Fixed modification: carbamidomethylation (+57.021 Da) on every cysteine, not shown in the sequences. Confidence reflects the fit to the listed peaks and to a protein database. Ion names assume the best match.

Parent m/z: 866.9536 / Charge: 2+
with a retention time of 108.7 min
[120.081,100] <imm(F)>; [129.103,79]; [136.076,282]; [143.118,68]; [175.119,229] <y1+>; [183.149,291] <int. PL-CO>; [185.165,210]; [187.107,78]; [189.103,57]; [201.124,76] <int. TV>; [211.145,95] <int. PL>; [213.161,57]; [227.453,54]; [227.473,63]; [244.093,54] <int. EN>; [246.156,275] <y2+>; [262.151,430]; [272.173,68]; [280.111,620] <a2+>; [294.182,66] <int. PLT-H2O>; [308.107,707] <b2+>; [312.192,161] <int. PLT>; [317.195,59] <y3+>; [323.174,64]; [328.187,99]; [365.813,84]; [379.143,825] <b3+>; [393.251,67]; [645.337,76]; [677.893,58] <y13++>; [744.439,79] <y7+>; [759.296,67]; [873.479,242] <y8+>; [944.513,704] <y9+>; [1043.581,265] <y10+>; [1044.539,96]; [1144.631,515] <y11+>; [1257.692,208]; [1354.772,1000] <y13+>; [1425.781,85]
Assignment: CFAPLTVAENLTVAAR (confidence 99%)
Modified residues: only the fixed ones | Mass error: -3.0 ppm | Intensity explained: 74% | Bonds covered: 10 of 15 | Organism: Paracoccus denitrificans | Measured neutral mass: 1731.893 Da | Order not fixed by the main ion series: C1-F2, P4-L5, N10-V13

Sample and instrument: The specimen is from Paracoccus denitrificans PD1222. Recorded for this sample: strain: PD1222; material: cells; time: mid-exponential phase; extract: SDS lysate, tryptic peptides (SP3). Proteolysis: trypsin. Recorded on Q Exactive.